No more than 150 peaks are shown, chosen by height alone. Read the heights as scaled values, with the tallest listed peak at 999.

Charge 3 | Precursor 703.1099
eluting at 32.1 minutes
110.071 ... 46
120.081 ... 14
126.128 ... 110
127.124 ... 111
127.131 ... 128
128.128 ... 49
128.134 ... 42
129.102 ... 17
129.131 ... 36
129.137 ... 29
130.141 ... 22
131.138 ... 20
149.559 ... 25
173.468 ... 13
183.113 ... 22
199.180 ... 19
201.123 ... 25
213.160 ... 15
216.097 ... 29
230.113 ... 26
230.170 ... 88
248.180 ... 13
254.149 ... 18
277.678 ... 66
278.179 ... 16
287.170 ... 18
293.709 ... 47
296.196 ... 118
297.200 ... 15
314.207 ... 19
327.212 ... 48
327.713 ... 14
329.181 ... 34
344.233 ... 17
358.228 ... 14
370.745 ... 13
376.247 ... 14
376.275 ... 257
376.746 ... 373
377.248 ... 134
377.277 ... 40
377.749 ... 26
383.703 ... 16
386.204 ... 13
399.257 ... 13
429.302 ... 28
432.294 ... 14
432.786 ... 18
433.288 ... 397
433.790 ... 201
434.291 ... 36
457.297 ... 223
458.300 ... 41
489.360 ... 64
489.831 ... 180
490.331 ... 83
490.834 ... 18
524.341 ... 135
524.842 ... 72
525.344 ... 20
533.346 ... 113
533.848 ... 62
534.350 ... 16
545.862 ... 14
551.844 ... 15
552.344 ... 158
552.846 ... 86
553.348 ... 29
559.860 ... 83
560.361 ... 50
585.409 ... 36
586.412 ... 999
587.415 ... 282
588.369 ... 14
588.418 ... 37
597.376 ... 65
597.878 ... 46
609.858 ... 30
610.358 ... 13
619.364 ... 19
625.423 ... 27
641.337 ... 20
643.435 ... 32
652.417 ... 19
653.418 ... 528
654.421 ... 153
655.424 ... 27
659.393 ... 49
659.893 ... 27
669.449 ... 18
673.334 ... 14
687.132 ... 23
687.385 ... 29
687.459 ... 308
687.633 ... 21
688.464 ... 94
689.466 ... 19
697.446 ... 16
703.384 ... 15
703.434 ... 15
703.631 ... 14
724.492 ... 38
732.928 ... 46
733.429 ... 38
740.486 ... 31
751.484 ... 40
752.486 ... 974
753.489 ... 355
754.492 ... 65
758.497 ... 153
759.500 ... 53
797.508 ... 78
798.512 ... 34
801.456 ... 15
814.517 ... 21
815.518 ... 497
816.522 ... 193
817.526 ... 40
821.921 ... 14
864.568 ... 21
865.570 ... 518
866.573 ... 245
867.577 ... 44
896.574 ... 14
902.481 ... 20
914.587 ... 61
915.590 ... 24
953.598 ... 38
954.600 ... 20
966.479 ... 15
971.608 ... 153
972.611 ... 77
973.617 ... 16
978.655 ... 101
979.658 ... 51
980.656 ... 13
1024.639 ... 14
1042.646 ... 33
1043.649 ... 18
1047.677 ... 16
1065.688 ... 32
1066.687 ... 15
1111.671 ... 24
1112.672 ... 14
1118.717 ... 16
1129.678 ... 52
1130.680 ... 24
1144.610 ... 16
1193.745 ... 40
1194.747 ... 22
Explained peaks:
ion	m/z
y1 +K[+229.1629]	376.275
y2 +L	489.360
y3 +P	586.412
y3^2	293.709
y4 +T	687.459
y4^2	344.233
y5 +A	758.497
y6 +G	815.518
y7 +V	914.587
y8 +G	971.608
y9 +A	1042.646
y10 +S	1129.678
b2 +[+229.1629]-AG	358.228
b3 +V	457.297
b5 +PV	653.418
b6 +V	752.486
b7 +L	865.570
b8 +I	978.655
b9 +S	1065.688
b11 +AG	1193.745
y4-18	669.449
y5-18	740.486
y5-18^2	370.745
y6-18	797.508
y6-18^2	399.257
y7-18	896.574
y8-18	953.598
y9-18	1024.639
y10-18	1111.671
b9-18	1047.677
b10-18	1118.717
a3	429.302
a5	625.423
a6	724.492
internal IS-18	183.113
internal IS	201.123
internal VL	213.160
internal SAG	216.097
internal GAT	230.113
internal GVP	254.149
internal VPV	296.196
internal LIS	314.207
internal ISAG	329.181
whole tag	230.170
tag reporter	126.128
tag reporter	127.124
tag reporter	127.131
tag reporter	128.128
tag reporter	128.134
tag reporter	129.131
tag reporter	129.137
tag reporter	130.141
tag reporter	131.138
internal VPV M+1	297.200
y1 M+1	377.277
b3 M+1	458.300
y3 M+1	587.415
y3 M+2	588.418
b5 M+1	654.421
b5 M+2	655.424
y4 M+1	688.464
y4 M+2	689.466
b6 M+1	753.489
b6 M+2	754.492
y5 M+1	759.500
y6-18 M+1	798.512
y6 M+1	816.522
y6 M+2	817.526
b7 M+1	866.573
b7 M+2	867.577
y7 M+1	915.590
y8-18 M+1	954.600
y8 M+1	972.611
y8 M+2	973.617
b8 M+1	979.658
b8 M+2	980.656
y9 M+1	1043.649
b9 M+1	1066.687
y10-18 M+1	1112.672
y10 M+1	1130.680
b11 M+1	1194.747
Peptide: [+229.1629]-AGVPVVLISAGVGATPLK[+229.1629]
Estimated probability: 99%
Modifications: a TMT 6/10/11-plex tag on the N-terminus and a TMT 6/10/11-plex tag on K18
Calculated monoisotopic mass: 2106.3182 Da
Error: -4.9 ppm
Matched intensity: 71%
Bond coverage: 15 of 17
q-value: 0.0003
Source protein: nitric oxide dioxygenase (CTHT_0019520, G0S336)
Location: 274-291
Species: Chaetomium thermophilum
Measured neutral mass: 2106.308 Da
Stretches of unproven order: A1-G2, P4-V5

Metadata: The sample was obtained from Thermochaetoides thermophila. Sample details: strain: CGMCC 3.17990; material: mycelium; medium: CCM medium; time: 3 days growth; temperature: 30, 50 and 55 °C mixed in one TMT set; fraction: 18. The proteins were cleaved with trypsin. Recorded with HCD fragmentation (instrument: Q Exactive Plus).